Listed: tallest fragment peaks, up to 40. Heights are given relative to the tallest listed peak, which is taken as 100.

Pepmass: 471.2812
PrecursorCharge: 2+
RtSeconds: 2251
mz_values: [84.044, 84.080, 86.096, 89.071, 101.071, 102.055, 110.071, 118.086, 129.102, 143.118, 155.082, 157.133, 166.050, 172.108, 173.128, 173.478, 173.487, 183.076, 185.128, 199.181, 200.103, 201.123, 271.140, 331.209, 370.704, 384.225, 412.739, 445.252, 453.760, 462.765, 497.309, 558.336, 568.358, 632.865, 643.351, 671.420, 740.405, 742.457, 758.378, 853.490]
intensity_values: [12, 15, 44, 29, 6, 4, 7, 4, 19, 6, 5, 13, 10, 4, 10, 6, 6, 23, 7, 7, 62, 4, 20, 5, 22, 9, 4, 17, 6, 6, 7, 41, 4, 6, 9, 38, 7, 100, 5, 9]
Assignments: y1+ +V (118.086), y3+ +RG (331.209), y4+ +N (445.252), y5+ +I (558.336), y6+ +L (671.420), y7+ +A (742.457), b2+ +AQ (200.103), b3+ +A (271.140), b4+ +L (384.225), b5+ +I (497.309), b8++ +NRG (412.739), y8-NH3+ (853.490), b2-NH3+ (183.076), a2+ (172.108), parent-NH3++ (462.765), internal AL-CO (157.133), internal AL (185.128), imm(Q-NH3) (84.044), imm(L/I) (86.096), imm(Q) (101.071)
Candidate peptides: {"AQALINRGV": "99%"}
Chemical formula: C40H72N14O12
Share of listed intensity explained: 70%
Backbone bonds with an ion: 6 of 8
Neutral mass: 940.548 Da
Order taken from the database: A1-Q2, R7-G8

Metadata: The sample originates from Homo sapiens. Experimental condition: run type: fraction series; strain: SK-N-MC expressing HLA-A*02:01; material: cells; health: Ewing sarcoma; treatment: interferon gamma; dose: 100 IU/mL; time: 24 h; extract: HLA class I peptides (bb7.2 immunoprecipitation); fraction: 1. Digestion: none; peptides measured without protease treatment. The spectra come from Orbitrap Fusion, and fragmentation was by HCD.